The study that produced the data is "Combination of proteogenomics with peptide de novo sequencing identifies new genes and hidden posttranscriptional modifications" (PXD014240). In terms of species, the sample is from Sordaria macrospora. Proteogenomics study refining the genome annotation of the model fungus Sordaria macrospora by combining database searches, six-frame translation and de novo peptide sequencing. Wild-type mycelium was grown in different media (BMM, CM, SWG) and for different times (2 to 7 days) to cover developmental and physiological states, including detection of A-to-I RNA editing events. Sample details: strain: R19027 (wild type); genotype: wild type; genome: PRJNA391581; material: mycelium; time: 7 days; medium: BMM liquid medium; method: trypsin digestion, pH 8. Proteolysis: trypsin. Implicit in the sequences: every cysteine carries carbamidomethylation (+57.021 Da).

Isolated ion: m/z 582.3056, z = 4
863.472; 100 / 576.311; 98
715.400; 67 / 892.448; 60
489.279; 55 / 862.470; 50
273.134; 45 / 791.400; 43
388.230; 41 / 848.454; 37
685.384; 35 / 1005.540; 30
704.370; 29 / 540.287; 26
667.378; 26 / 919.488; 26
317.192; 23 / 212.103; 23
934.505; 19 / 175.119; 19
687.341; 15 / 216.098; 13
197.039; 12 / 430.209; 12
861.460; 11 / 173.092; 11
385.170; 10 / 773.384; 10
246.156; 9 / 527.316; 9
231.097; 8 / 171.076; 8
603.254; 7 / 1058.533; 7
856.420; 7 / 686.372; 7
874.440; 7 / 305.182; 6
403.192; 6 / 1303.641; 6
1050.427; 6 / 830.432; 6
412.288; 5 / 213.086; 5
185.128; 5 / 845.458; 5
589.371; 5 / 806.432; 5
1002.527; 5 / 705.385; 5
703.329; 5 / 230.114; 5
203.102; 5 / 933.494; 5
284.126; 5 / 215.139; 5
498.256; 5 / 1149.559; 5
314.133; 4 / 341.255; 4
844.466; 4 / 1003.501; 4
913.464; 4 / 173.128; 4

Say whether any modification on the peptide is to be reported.
No, nothing to report.

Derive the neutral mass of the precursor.
That works out to 2325.193 Da: (m/z − 1.00728) × 4.

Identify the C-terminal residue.
Residue: arginine (R).

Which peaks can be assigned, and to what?
y1 at 175.12, y2 at 246.16, y3 at 317.19, y4 at 388.23, y5 at 489.28, y6 at 576.31, y7 at 704.37, y8 at 791.40, y9 at 892.45, y10 at 1005.54, b3 at 341.26, b4 at 412.29, b5 at 527.32, b7 at 685.38, b8 at 848.45, b9 at 919.49, y7-NH3 at 687.34, y8-H2O at 773.38, y9-H2O at 874.44, b7-H2O at 667.38, b8-H2O at 830.43, b10-H2O at 1002.53, b10-NH3 at 1003.50, b13-H2O at 1303.64, int(AT) at 173.09, int(LA) at 185.13, int(TE-CO) at 203.10, int(TE-H2O) at 213.09, int(LT) at 215.14, int(SQ) at 216.10, int(TE) at 231.10

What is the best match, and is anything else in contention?
KVLADGTYATETALTSQSTAAAR (confidence 99%)
Looks chimeric with: GTAAFPEALSAK (2+), giving b3 at 230.11, y3 at 305.18, y7 at 715.40, y8 at 862.47